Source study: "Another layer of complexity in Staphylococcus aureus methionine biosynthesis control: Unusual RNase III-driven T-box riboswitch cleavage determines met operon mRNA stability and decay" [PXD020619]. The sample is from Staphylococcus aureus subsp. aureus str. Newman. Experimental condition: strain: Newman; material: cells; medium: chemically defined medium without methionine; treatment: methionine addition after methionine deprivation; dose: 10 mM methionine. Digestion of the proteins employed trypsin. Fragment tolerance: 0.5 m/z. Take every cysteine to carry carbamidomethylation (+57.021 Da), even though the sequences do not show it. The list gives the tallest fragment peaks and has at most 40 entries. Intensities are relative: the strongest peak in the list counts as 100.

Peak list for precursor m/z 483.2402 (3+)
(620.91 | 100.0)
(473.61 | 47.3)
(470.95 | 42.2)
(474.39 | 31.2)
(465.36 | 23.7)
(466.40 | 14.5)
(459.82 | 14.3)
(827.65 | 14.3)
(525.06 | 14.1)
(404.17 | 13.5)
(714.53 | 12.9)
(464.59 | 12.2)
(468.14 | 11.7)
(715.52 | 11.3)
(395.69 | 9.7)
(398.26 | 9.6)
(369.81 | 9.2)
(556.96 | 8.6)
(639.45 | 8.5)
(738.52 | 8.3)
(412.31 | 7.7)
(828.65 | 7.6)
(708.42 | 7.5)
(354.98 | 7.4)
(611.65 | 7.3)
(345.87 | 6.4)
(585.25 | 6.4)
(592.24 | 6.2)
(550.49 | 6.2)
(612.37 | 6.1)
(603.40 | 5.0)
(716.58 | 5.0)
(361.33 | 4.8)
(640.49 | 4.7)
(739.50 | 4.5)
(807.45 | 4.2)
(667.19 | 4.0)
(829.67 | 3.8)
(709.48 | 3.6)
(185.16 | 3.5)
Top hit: AK(+8.01)GAGDENFDHLR(+10.01) (prob. 0.95)
Modified residues: a heavy SILAC label on K2 and a heavy SILAC label on R13 | Elemental formula: C48[13C]12H92N14[15N]6O21 | Theoretical neutral mass: 1446.6971 Da | Precursor error: +1.2 ppm | Matched intensity: 34% | Backbone bonds with an ion: 7 of 12 | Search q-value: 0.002 | Organism: Staphylococcus aureus | Measured neutral mass: 1446.699 Da
Labelled peaks: 185.16 y1, 459.82 y12^3+, 470.95 y7^2+, 550.49 y4, 556.96 y9^2+, 592.24 y10^2+, 620.91 y11^2+